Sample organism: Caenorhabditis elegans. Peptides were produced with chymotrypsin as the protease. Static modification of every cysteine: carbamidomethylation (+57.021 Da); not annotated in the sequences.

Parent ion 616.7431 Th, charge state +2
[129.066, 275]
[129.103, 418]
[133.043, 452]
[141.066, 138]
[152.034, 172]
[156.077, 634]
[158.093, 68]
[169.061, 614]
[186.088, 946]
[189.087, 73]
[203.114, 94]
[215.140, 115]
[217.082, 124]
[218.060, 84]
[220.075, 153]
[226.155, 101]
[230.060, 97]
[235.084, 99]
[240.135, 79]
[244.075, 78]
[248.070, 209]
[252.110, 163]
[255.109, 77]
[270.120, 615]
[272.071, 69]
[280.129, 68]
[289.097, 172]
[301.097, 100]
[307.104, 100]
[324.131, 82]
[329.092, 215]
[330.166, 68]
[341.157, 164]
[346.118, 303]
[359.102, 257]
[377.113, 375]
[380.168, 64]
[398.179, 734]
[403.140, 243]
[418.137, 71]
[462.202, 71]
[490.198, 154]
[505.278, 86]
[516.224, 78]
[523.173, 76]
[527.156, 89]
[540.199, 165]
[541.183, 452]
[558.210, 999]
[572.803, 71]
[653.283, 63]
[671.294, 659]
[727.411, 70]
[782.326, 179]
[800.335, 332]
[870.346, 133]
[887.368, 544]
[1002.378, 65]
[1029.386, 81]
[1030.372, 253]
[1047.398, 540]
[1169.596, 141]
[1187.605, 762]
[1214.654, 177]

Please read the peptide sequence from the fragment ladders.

The precursor's neutral mass is 1231.472 Da, given m/z 616.7431 and charge 2+.

y series, C-terminal end first, starting from the mass of water plus a proton (19.018):
y1 156.077: +137.059 = H
y2 270.120: +114.043 = N
y3 341.157: +71.037 = A
y4 398.179: +57.022 = G
y5 558.210: +160.031 = C(+57.02)
y6 671.294: +113.084 = L/I
y7 800.335: +129.041 = E
y8 887.368: +87.033 = S
y9 1047.398: +160.030 = C(+57.02)
The gap from the last y ion to the whole peptide (MH+) is 185.08, which corresponds to a mass that would fit A + N, or G + Q

b ladder, starting at 1.007 for a proton, read from the N-terminus:
b2 186.088: +185.081 = a mass that would fit A + N, or G + Q
b3 346.118: +160.030 = C(+57.02)

Sequence with mass gaps: [185.081 Da]CSELCGANH. I and L are not distinguished.

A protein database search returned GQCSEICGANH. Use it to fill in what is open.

GQ weighs 185.080, for the gap of 185.081.
The peptide's calculated mass is 1231.471 Da.

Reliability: 99%
What each peak is:
156.077  y1
270.120  y2
341.157  y3
398.179  y4
558.210  y5
671.294  y6
800.335  y7
887.368  y8
1047.398  y9
186.088  b2
346.118  b3
252.110  y2-H2O
324.131  y3-NH3
380.168  y4-H2O
541.183  y5-NH3
782.326  y7-H2O
870.346  y8-NH3
1029.386  y9-H2O
1030.372  y9-NH3
169.061  b2-NH3
329.092  b3-NH3
158.093  a2
129.066  internal-GA
189.087  internal-SE-CO
217.082  internal-SE
218.060  internal-CG
220.075  internal-CS-CO
230.060  internal-CS-H2O
248.070  internal-CS
289.097  internal-QC
330.166  internal-SEI
359.102  internal-CSE-H2O
377.113  internal-CSE
403.140  internal-CGAN
490.198  internal-CSEI
133.043  Imm-C(cam)